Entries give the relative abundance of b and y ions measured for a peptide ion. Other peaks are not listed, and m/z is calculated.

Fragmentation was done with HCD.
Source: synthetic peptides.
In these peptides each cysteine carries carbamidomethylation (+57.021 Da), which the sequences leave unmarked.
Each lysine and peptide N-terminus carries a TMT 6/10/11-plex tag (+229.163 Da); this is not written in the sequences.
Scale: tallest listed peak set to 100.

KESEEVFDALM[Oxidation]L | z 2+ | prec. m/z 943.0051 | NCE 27
[279.1373,47.0%] <y2>; [392.2214,15.0%] <y3>; [463.2585,5.0%] <y4>; [578.2854,3.0%] <y5>; [580.8318,11.0%] <b6++>; [587.4281,3.0%] <b1>
[654.3660,11.0%] <b7++>; [711.8795,86.0%] <b8++>; [716.4707,4.0%] <b2>; [725.3538,4.0%] <y6>; [747.3980,100.0%] <b9++>; [803.9401,85.0%] <b10++>
[877.4578,50.0%] <b11++>; [932.5453,3.0%] <b4>; [1061.5879,4.0%] <b5>; [1160.6564,7.0%] <b6>; [1307.7247,5.0%] <b7>; [1422.7517,6.0%] <b8>
[1493.7888,6.0%] <b9>; [1606.8728,5.0%] <b10>

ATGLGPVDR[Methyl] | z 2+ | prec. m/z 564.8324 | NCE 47
[189.1346,100.0%] <y1>; [301.2073,24.0%] <b1>; [304.1616,5.0%] <y2>; [402.2550,10.0%] <b2>; [459.2765,36.0%] <b3>; [500.2827,6.0%] <y4>
[557.3042,8.0%] <y5>; [572.3605,17.0%] <b4>; [629.3820,52.0%] <b5>; [670.3882,3.0%] <y6>; [726.4348,2.0%] <b6>; [727.4097,5.0%] <y7>
[825.5032,2.0%] <b7>; [828.4574,6.0%] <y8>; [940.5301,3.0%] <b8>

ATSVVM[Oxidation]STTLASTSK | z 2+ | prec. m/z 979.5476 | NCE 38
[301.2073,63.0%] <b1>; [376.2757,50.0%] <y1>; [402.2550,47.0%] <b2>; [463.3078,43.0%] <y2>; [489.2870,97.0%] <b3>; [564.3555,27.0%] <y3>
[588.3555,100.0%] <b4>; [651.3875,48.0%] <y4>; [687.4238,69.0%] <b5>; [722.4246,37.0%] <y5>; [834.4592,4.0%] <b6>; [835.5087,23.0%] <y6>
[936.5563,17.0%] <y7>; [1037.6040,12.0%] <y8>; [1123.5867,3.0%] <b9>; [1124.6360,14.0%] <y9>

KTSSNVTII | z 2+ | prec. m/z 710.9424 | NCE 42
[245.1860,3.0%] <y2>; [431.7736,15.0%] <b4++>; [488.7950,100.0%] <b5++>; [538.3292,26.0%] <b6++>; [587.4281,7.0%] <b1>; [588.8531,14.0%] <b7++>
[688.4758,1.0%] <b2>; [862.5399,2.0%] <b4>; [976.5828,14.0%] <b5>; [1075.6511,3.0%] <b6>; [1176.6989,1.0%] <b7>

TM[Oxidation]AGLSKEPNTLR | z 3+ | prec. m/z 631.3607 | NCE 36
[175.1190,81.7%] <y1>; [288.2030,10.0%] <y2>; [331.2179,23.3%] <b1>; [389.2507,5.0%] <y3>; [478.2533,6.7%] <b2>; [543.8271,11.7%] <y7++>
[549.2904,3.3%] <b3>; [582.3466,11.7%] <b7++>; [587.3431,13.3%] <y8++>; [600.3464,100.0%] <y5>; [606.3119,10.0%] <b4>; [643.8851,6.7%] <y9++>
[646.8679,56.7%] <b8++>; [672.3959,21.7%] <y10++>; [707.9144,30.0%] <y11++>; [719.3959,5.0%] <b5>; [729.3890,10.0%] <y6>; [752.4157,16.7%] <b10++>
[781.4321,13.3%] <y12++>; [802.9396,16.7%] <b11++>; [859.4816,16.7%] <b12++>; [1086.6469,3.3%] <y7>; [1173.6790,6.7%] <y8>; [1343.7844,5.0%] <y10>

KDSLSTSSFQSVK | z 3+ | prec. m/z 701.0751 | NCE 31
[238.1757,4.0%] <y2++>; [294.2177,5.0%] <b1++>; [351.7312,67.0%] <b2++>; [376.2757,72.0%] <y1>; [395.2472,20.0%] <b3++>; [451.7892,21.0%] <b4++>
[475.3441,38.0%] <y2>; [495.3052,29.0%] <b5++>; [545.8290,31.0%] <b6++>; [562.3762,100.0%] <y3>; [589.3451,46.0%] <b7++>; [632.8611,75.0%] <b8++>
[690.4348,58.0%] <y4>; [702.4550,7.0%] <b2>; [706.3953,46.0%] <b9++>; [770.4246,73.0%] <b10++>; [813.9406,33.0%] <b11++>; [837.5032,37.0%] <y5>
[863.4748,12.0%] <b12++>; [902.5712,6.0%] <b4>; [924.5352,28.0%] <y6>; [989.6031,6.0%] <b5>; [1011.5672,18.0%] <y7>; [1112.6149,15.0%] <y8>
[1199.6470,10.0%] <y9>; [1264.7148,11.0%] <b8>; [1399.7631,16.0%] <y11>

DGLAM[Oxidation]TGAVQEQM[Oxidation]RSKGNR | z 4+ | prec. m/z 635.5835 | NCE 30
[175.1190,16.7%] <y1>; [345.1971,16.7%] <b1>; [395.7403,11.1%] <y5++>; [402.2186,11.1%] <b2>; [407.8943,22.2%] <y8+++>; [515.3027,38.9%] <b3>
[526.6175,5.6%] <y11+++>; [550.2965,11.1%] <y12+++>; [569.3037,38.9%] <y13+++>; [586.3398,100.0%] <b4>; [602.9863,27.8%] <y14+++>; [611.3378,27.8%] <y8++>
[651.9980,11.1%] <y15+++>; [675.8591,5.6%] <y9++>; [732.3789,11.1%] <y18+++>; [733.3752,16.7%] <b5>; [739.8884,27.8%] <y10++>; [789.0717,16.7%] <b18+++>
[789.4226,33.3%] <y11++>; [824.9412,11.1%] <y12++>; [853.4519,22.2%] <y13++>; [903.9757,22.2%] <y14++>; [962.4814,11.1%] <b8>

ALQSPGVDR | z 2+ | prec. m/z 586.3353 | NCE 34
[175.1190,100.0%] <y1>; [290.1459,4.0%] <y2>; [301.2073,38.0%] <b1>; [389.2143,3.0%] <y3>; [414.2914,26.0%] <b2>; [542.3500,39.0%] <b3>
[543.2885,16.0%] <y5>; [629.3820,57.0%] <b4>; [630.3206,11.0%] <y6>; [758.3792,15.0%] <y7>; [783.4562,20.0%] <b6>; [871.4632,27.0%] <y8>
[882.5247,17.0%] <b7>; [997.5516,50.0%] <b8>

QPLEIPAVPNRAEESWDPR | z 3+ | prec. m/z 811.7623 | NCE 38
[175.1190,14.0%] <y1>; [272.1717,100.0%] <y2>; [358.2288,23.0%] <b1>; [455.2816,1.0%] <b2>; [568.3656,2.0%] <b3>; [697.4082,9.0%] <b4>
[810.4922,6.0%] <b5>; [978.5822,1.0%] <b7>; [1077.6505,2.0%] <b8>; [1081.5576,13.0%] <b17++>

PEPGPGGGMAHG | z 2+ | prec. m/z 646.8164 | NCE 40
[213.0982,100.0%] <y2>; [284.1353,11.0%] <y3>; [456.2656,69.0%] <b2>; [529.2188,3.0%] <y6>; [553.3184,4.0%] <b3>; [610.3398,25.0%] <b4>
[683.2930,7.0%] <y8>; [740.3145,3.0%] <y9>; [764.4140,4.0%] <b6>; [821.4355,7.0%] <b7>; [837.3672,13.0%] <y10>; [878.4570,52.0%] <b8>
[1009.4974,29.0%] <b9>; [1080.5345,16.0%] <b10>